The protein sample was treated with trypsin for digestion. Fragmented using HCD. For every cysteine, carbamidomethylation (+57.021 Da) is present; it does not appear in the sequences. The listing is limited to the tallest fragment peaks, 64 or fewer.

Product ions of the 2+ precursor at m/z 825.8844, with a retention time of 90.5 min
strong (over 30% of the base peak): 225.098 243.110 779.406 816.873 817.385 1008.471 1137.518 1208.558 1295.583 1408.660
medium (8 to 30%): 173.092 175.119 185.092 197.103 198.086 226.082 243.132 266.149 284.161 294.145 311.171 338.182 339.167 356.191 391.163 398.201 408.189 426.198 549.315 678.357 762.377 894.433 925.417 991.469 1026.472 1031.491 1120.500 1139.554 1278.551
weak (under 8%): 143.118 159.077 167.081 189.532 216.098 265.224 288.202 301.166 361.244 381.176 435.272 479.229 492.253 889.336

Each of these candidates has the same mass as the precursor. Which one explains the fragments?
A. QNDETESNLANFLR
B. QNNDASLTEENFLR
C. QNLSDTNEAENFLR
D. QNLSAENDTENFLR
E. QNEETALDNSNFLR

Choose D, QNLSAENDTENFLR.

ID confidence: 90%
Peak assignments: 175.119 -> y1, 288.202 -> y2, 435.272 -> y3, 549.315 -> y4, 678.357 -> y5, 779.406 -> y6, 894.433 -> y7, 1008.471 -> y8, 1137.518 -> y9, 1208.558 -> y10, 1295.583 -> y11, 1408.660 -> y12, 243.110 -> b2, 356.191 -> b3, 762.377 -> y6-NH3, 1120.500 -> y9-NH3, 1278.551 -> y11-NH3, 225.098 -> b2-H2O, 226.082 -> b2-NH3, 338.182 -> b3-H2O, 339.167 -> b3-NH3, 426.198 -> b4-NH3, 816.873 -> p-H2O++, 817.385 -> p-NH3++, 159.077 -> internal SA, 391.163 -> internal ENF